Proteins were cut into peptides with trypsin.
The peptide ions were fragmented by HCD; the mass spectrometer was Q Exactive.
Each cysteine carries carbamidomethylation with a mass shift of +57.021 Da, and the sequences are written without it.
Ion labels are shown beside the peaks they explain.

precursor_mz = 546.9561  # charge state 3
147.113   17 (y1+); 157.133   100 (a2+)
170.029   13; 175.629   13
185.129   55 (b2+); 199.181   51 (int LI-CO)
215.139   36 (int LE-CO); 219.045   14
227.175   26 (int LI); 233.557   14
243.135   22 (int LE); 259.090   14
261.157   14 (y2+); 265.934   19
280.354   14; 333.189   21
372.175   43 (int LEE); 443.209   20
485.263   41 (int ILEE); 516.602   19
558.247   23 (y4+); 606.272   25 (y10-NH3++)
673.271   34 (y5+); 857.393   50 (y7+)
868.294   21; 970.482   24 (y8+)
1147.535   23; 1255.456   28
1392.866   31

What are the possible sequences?
ALILEEIAIDCHNK
How sure: 99%

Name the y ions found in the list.
y1, y2, y4, y5, y7 and y8.

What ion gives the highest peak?
The signal at m/z 157.133 is annotated a2+: the first 2 residues (AL), charge 1+, minus CO.

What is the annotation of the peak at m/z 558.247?
The signal at m/z 558.247 corresponds to y4+, namely the last 4 residues (CHNK), charge 1+.